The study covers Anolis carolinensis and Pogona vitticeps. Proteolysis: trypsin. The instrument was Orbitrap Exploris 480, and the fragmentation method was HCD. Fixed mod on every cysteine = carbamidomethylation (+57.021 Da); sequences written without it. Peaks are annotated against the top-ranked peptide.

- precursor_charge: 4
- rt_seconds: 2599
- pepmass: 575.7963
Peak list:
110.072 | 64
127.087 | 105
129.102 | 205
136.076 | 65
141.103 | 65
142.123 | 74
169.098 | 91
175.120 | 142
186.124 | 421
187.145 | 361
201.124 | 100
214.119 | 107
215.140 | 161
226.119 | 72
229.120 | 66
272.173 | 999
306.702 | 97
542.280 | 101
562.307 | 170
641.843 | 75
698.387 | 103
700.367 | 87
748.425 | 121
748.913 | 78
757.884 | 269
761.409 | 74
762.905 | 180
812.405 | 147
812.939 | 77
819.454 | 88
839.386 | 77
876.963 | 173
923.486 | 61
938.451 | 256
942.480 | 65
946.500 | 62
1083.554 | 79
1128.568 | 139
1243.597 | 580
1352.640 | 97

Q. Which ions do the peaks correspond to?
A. 175.120: y1; 761.409: y6; 946.500: y8; 1083.554: y9; 542.280: y9^2; 641.843: y11^2; 698.387: y12^2; 762.905: y13^2; 819.454: y14^2; 876.963: y15^2; 942.480: y16^2; 215.140: b2; 187.145: a2; 110.072: imm. H

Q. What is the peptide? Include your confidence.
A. LTDSMDIELAKHNANVMNKR
Conf.: 99%
Lower-ranked matches: none in contention